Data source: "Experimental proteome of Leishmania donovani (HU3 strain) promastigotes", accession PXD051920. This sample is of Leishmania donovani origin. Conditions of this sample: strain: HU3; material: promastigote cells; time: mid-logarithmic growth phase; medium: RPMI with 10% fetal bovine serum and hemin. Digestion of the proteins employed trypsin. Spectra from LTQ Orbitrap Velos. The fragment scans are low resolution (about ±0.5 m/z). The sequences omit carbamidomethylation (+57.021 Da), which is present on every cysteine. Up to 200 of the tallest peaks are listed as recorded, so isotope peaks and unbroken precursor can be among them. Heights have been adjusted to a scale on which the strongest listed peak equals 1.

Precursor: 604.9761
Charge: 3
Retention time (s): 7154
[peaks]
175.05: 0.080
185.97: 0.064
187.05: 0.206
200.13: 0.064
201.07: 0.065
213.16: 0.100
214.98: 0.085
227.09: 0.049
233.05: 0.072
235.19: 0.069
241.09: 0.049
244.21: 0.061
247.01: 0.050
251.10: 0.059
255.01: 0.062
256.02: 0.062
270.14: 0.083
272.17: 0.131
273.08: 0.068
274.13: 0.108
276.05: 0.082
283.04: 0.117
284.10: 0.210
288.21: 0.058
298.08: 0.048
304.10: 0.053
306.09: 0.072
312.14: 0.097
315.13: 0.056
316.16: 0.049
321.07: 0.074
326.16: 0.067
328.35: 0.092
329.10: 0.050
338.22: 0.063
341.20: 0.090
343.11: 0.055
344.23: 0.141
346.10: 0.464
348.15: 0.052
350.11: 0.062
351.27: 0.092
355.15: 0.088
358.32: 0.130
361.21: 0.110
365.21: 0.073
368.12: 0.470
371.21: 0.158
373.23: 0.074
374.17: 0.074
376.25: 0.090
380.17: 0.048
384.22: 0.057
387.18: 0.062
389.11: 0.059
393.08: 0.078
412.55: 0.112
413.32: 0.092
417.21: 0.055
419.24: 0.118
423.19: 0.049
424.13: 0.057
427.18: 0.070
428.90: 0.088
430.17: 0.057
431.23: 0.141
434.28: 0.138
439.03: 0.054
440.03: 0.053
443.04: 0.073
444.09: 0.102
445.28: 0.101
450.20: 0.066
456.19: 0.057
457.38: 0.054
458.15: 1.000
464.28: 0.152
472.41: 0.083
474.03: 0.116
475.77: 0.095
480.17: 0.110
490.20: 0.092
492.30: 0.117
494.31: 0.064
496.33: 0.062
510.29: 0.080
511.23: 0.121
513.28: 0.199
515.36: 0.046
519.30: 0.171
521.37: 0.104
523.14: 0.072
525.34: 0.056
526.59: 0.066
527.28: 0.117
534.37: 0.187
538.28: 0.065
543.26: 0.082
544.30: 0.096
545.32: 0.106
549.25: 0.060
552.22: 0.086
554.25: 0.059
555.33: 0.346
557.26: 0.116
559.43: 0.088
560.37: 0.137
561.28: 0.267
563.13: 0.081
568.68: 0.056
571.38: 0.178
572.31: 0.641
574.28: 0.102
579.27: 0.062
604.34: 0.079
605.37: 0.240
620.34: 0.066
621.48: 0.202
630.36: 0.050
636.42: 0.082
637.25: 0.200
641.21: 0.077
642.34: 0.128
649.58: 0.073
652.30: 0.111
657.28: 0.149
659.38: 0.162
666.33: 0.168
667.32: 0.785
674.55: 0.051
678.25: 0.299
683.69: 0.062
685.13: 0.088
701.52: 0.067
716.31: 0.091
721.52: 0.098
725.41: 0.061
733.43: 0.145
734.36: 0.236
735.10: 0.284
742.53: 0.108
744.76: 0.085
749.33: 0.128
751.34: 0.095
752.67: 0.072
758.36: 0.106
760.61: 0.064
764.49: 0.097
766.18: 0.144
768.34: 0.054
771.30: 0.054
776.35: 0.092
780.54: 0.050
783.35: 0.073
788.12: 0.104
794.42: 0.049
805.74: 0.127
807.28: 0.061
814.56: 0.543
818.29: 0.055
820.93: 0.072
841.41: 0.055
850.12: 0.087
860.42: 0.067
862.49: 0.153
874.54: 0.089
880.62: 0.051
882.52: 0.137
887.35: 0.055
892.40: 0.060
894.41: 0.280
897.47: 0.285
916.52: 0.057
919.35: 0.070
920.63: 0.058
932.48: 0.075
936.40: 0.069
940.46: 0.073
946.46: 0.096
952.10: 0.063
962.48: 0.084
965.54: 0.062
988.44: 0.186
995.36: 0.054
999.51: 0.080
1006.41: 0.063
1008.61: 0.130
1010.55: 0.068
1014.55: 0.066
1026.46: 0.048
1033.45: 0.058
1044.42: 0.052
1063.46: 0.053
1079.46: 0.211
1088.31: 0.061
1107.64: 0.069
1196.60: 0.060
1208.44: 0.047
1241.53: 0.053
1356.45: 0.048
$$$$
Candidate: NACLLSEYPVSAHVPR
ID confidence: 99%
Chemical formula: C79H125N23O24S; Mass error: +4.2 ppm; Intensity explained: 17%; Bond coverage: 12 of 15; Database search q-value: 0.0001; Order taken from the database: P9-V10, A12-H13
Fragment assignments: {"572.31": "b5", "814.56": "y14++", "346.10": "b3", "555.33": "b5-NH3", "734.36": "y13++", "621.48": "y11++", "513.28": "y9++", "666.33": "y6", "659.38": "b6", "371.21": "y3", "862.49": "y8", "272.17": "y2", "574.28": "b10++", "490.20": "y13+++ or y4-H2O", "850.12": "y15++", "175.05": "y1", "579.27": "y5", "1241.53": "y11"}